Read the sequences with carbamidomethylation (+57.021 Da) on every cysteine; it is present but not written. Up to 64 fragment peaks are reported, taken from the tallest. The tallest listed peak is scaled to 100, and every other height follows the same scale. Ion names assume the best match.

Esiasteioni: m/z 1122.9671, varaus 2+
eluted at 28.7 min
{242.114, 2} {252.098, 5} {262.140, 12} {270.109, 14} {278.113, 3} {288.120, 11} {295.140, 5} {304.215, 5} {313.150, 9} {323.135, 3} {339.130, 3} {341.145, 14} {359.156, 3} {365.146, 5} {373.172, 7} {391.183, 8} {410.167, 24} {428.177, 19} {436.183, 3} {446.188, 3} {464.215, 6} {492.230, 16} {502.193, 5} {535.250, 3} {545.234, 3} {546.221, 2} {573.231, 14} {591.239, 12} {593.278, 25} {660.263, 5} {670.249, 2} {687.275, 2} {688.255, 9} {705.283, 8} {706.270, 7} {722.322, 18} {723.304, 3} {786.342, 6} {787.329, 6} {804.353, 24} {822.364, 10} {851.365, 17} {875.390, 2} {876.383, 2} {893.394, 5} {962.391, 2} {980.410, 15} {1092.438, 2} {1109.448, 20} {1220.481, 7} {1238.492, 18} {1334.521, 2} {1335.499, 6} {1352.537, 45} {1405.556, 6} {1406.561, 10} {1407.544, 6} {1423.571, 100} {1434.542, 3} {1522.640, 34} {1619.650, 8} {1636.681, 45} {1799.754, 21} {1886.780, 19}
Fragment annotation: 262.140 [y2], 270.109 [b3-H2O], 278.113 [int(YN)], 288.120 [b3], 341.145 [b4-H2O], 359.156 [b4], 365.146 [int(SYN)], 373.172 [y3-H2O], 391.183 [y3], 428.177 [b5-H2O], 436.183 [int(ASYN)], 446.188 [b5], 464.215 [int(SYNV)], 492.230 [y4], 591.239 [b6-H2O], 593.278 [y5], 705.283 [b7-H2O], 706.270 [b7-NH3], 722.322 [y6], 804.353 [b8-H2O], 822.364 [b8], 851.365 [y7], 875.390 [b9-H2O], 876.383 [b9-NH3], 893.394 [b9], 962.391 [y8-H2O], 980.410 [y8], 1109.448 [y9], 1220.481 [y10-H2O], 1238.492 [y10], 1334.521 [y11-H2O], 1335.499 [y11-NH3], 1352.537 [y11], 1405.556 [y12-H2O], 1406.561 [y12-H2O 13C], 1423.571 [y12], 1522.640 [y13], 1619.650 [y14-NH3], 1636.681 [y14], 1799.754 [y15], 1886.780 [y16]
Possible identities:
1. EGTASYNVANEEEEETTEDK [0.99]
PTMs: none | Formula: C90H137N23O44 | Theoretical neutral mass: 2243.9190 Da | Precursor error: +0.3 ppm | Explained intensity: 83% | Backbone bonds with an ion: 16 of 19 | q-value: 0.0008 | Protein match: Type I site-specific deoxyribonuclease chain R (sll8049, Q6ZE43) | Neutral mass: 2243.920 Da | Stretches of unproven order: E1-T3, D19-K20

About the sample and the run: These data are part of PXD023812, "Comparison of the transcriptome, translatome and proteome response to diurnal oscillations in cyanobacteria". This sample is of Synechocystis sp. PCC 6803 substr. GT-I origin. Sample details: strain: PCC 6803 substrain GT-I; material: cells; medium: BG-11; setting: turbidostat photobioreactor, artificial day-night light regime, 7% CO2. Digest: trypsin. The instrument in this experiment was Q Exactive HF; ions were fragmented by HCD.